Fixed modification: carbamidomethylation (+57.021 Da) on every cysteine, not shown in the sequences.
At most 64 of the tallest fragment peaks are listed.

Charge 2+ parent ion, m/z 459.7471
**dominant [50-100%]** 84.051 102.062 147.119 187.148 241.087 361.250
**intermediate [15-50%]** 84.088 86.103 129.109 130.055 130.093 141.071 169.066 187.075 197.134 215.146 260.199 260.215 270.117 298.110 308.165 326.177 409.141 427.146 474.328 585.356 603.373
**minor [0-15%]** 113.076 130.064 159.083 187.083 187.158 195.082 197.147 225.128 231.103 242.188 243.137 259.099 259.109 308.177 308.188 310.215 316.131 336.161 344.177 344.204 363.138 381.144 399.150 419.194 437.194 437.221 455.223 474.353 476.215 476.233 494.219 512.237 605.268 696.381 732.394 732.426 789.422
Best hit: EGEEITIK, secure
Share of listed intensity explained: 25%; Cleavages seen: 6 of 7
Fragment matches: b2 = 187.08; y2-18 = 242.19; y2 = 260.20; b3-18 = 298.11; y3 = 361.25; b4-18 = 427.15; y4 = 474.33; y5-18 = 585.36; y5 = 603.37; y6 = 732.43; y7 = 789.42

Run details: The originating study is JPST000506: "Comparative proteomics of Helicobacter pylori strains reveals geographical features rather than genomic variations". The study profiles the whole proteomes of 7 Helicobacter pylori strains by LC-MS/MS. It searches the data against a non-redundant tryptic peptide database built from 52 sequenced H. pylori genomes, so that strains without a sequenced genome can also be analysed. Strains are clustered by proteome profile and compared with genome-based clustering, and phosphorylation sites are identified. Sample conditions: organism: Helicobacter pylori. The digest was prepared with trypsin.